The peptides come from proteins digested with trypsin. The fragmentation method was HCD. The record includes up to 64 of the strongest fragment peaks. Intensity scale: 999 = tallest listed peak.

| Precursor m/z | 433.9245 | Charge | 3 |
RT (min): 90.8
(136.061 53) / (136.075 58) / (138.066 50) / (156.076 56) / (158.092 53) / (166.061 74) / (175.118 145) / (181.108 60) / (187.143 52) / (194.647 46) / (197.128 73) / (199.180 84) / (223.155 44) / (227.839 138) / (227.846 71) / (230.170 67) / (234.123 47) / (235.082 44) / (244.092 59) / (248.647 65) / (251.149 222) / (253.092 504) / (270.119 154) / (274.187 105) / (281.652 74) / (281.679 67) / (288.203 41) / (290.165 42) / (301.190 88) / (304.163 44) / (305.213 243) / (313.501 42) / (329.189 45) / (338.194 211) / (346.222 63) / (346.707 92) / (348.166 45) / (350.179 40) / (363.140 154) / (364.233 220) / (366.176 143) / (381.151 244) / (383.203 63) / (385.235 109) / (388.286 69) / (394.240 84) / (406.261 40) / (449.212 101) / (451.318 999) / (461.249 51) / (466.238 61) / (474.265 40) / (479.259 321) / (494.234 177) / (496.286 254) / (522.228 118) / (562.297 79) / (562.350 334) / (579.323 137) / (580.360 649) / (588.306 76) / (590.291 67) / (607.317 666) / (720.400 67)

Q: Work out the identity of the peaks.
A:
451.318  y1
580.360  y2
364.233  b3
479.259  b4
607.317  b5
304.163  b5^2+
720.400  b6
562.350  y2-H2O
281.679  y2-H2O^2+
346.222  b3-H2O
461.249  b4-H2O
590.291  b5-NH3
199.180  a2
579.323  a5
223.155  internal-LH-CO
244.092  internal-DQ
251.149  internal-LH
253.092  internal-HD
366.176  internal-LHD
381.151  internal-HDQ
494.234  internal-LHDQ
305.213  cleaved tag

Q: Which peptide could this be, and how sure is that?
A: LLHDQIEK[+304.2071]
Match confidence: high

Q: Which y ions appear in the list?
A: y1 and y2.

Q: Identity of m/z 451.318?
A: The signal at m/z 451.318 is annotated y1: the last residue (K), charge 1+.